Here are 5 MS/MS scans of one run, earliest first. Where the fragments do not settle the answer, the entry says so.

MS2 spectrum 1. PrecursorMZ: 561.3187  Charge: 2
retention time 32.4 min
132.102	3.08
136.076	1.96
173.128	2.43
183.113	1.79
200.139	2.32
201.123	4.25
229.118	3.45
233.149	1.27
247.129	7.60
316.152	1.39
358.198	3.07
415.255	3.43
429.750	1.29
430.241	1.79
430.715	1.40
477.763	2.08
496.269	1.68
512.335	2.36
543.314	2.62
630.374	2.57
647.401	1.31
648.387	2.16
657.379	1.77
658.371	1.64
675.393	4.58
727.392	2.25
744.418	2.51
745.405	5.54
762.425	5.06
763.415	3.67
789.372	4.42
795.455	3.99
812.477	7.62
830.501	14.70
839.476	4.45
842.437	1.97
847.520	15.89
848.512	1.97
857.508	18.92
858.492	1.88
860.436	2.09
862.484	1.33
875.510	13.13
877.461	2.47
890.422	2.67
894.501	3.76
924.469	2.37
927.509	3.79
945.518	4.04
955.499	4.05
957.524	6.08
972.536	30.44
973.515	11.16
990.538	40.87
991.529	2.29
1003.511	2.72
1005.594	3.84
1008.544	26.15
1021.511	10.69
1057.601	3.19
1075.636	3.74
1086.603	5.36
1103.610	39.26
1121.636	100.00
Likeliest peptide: QVRKYSLDL (high, 98%)
Mods: none | Protein: Focal adhesion kinase 1 (PTK2, Q05397) | Neutral mass: 1120.623 Da
Ions assigned:
mz,ion
1121.636,p+
990.538,b8+
857.508,b7-H2O+
847.520,a7+
875.510,b7+
973.515,b8-NH3+
247.129,y2+
745.405,b6-NH3+
762.425,b6+
675.393,b5+
894.501,y7+
229.118,y2-H2O+
132.102,y1+
744.418,b6-H2O+
512.335,b4+
200.139,a2+
136.076,imm Y
657.379,b5-H2O+
658.371,b5-NH3+
316.152,SLD internal
647.401,a5+
429.750,b7-NH3++

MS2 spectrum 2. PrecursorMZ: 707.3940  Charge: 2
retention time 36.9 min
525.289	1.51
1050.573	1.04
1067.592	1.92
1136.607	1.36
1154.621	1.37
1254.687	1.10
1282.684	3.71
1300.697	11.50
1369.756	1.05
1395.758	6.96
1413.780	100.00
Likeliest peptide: RPRDASTLGLSQI (fairly high, 90%)
Mods: none | Protein: Dual E2 ubiquitin-conjugating enzyme/E3 ubiquitin-protein ligase BIRC6 (BIRC6, Q9NR09) | Neutral mass: 1412.773 Da
Ions assigned:
mz,ion
1413.780,p+
1282.684,b12+
1067.592,b10+
525.289,b4+
1154.621,b11+
1136.607,b11-H2O+
1254.687,a12+
1050.573,b10-NH3+

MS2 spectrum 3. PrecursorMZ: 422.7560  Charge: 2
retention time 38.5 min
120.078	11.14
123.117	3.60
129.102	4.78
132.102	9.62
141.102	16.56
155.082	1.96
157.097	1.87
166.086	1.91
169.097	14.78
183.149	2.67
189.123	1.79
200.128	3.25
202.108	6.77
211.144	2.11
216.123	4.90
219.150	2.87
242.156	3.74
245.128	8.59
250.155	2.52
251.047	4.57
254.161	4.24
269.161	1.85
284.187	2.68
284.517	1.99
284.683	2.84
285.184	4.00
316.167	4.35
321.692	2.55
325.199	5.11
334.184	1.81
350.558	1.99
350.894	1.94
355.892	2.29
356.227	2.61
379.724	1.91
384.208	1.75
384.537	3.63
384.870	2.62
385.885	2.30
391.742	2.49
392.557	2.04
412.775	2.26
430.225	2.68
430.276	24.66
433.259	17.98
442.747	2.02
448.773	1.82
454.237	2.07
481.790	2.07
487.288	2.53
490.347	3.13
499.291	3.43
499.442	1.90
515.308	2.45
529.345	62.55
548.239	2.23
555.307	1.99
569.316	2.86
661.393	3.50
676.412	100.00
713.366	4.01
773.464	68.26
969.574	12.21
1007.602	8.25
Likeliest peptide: APFVARAL (fairly high, 95%)
Mods: none | Protein: Protein phosphatase 1 regulatory subunit 37 (PPP1R37, O75864) | Neutral mass: 843.497 Da
Ions assigned:
mz,ion
676.412,y6+
773.464,y7+
529.345,y5+
430.276,y4+
141.102,a2+
169.097,b2+
120.078,imm F
132.102,y1+
245.128,PF internal
316.167,b3+
321.692,b6++

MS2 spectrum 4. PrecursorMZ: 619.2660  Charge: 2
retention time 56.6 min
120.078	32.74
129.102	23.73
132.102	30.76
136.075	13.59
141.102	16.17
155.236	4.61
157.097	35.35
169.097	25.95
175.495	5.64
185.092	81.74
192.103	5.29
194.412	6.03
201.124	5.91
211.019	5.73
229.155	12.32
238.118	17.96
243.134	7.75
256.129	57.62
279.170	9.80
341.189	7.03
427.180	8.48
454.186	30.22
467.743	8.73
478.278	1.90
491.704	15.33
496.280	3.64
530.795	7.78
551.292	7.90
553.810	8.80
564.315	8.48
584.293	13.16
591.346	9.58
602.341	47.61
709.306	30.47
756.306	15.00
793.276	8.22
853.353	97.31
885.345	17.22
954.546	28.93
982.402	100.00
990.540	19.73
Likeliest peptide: not identified
Neutral mass: 1236.517 Da

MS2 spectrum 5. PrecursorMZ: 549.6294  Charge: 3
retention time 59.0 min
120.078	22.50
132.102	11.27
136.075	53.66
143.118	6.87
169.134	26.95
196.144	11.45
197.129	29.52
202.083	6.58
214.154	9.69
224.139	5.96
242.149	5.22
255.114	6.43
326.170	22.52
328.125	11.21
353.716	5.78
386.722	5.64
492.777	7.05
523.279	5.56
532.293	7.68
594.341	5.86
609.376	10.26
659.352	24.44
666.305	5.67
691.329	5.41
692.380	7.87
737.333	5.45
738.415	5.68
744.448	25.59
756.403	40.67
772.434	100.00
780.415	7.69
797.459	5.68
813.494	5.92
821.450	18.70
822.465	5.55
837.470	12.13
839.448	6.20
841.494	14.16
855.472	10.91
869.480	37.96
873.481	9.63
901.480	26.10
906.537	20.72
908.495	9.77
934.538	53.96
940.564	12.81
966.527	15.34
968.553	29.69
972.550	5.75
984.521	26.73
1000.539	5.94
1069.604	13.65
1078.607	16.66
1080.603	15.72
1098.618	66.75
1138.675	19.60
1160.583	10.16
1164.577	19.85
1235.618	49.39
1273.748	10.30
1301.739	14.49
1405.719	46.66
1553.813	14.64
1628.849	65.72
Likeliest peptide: unknown
Neutral mass: 1645.866 Da

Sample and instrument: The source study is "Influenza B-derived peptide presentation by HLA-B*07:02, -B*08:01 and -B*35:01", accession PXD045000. Taxon: Homo sapiens. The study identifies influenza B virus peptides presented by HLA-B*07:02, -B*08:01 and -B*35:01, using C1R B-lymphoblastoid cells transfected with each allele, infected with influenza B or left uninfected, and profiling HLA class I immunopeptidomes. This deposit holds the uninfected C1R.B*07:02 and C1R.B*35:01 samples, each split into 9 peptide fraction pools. The sample: strain: C1R.B*07:02; material: B-lymphoblastoid cells; genotype: transfected with HLA-B*07:02; treatment: uninfected; extract: HLA class I peptides immunopurified with W6/32 antibody; fraction: pool 8. Measurement was carried out with no protease digestion. The instrument in this experiment was Q Exactive.